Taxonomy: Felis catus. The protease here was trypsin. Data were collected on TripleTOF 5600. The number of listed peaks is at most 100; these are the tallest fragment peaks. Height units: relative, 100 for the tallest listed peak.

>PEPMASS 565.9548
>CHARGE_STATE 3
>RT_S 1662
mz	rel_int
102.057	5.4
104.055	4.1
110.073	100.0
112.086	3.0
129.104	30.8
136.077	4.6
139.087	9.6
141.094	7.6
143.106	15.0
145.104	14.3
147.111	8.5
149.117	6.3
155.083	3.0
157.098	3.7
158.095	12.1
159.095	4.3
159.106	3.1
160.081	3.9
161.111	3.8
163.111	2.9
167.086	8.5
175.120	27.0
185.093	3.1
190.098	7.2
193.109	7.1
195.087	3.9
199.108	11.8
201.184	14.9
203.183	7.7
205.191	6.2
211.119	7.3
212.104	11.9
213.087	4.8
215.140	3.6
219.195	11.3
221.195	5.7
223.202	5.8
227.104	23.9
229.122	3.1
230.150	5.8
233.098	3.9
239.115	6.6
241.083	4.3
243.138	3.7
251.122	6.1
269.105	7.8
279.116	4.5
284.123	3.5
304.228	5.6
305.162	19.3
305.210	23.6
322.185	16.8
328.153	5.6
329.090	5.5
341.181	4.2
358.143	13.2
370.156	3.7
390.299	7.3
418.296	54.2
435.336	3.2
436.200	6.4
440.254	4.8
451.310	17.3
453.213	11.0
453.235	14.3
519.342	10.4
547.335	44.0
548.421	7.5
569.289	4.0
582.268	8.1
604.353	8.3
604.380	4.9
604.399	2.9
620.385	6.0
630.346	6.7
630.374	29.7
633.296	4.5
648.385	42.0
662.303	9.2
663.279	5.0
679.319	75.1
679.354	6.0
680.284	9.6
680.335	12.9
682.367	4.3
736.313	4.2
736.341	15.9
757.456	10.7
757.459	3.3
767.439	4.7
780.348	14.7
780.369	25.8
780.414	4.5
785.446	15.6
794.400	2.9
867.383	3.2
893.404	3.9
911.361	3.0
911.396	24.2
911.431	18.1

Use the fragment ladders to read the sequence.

Precursor at m/z 565.9548 and 3+, hence neutral mass 1694.843 Da.

Here is the y series, read from the C-terminus and starting from water plus a proton (19.018):
y1 175.120: +156.102 = R
y2 322.185: +147.065 = F
y3 453.235: +131.050 = M
y4 582.268: +129.033 = E
y5 679.319: +97.051 = P
y6 780.369: +101.050 = T
y7 911.396: +131.027 = M
Beyond the last y ion, up to the whole peptide (MH+): 784.45 = residues left unassigned

From the N-terminus, the b series, with one proton (1.007) as its origin:
b1 418.296: +417.289 = L/I with the terminal +304.21
b2 547.335: +129.039 = E
b3 648.385: +101.050 = T
b4 785.446: +137.061 = H

The matched sequence, [iTRAQ8plex]-LETHMTPEMFR, has a theoretical mass of 1694.843 Da. The steps do not tell L from I, so the letters chosen there are not shown by the ladders.

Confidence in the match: 99%
Peak identities: Imm-M (104.055) | Imm-H (110.073) | Imm-R-17 (112.086) | y1-17 (158.095) | y1 (175.120) | int TP (199.108) | int TH-28 (211.119) | int PE (227.104) | int TH (239.115) | int MF-28 (251.122) | int HM (269.105) | int MF (279.116) | y2-17 (305.162) | tag ion (305.210) | y2 (322.185) | int PEM (358.143) | int THM (370.156) | a1 (390.299) | b1 (418.296) | y3-17 (436.200) | y3 (453.235) | a2 (519.342) | b2 (547.335) | y4 (582.268) | a3 (620.385) | b3-18 (630.374) | b3 (648.385) | y5-17 (662.303) | y5 (679.319) | b4-18 (767.439) | y6 (780.369) | b4 (785.446) | y7-18 (893.404) | y7 (911.396)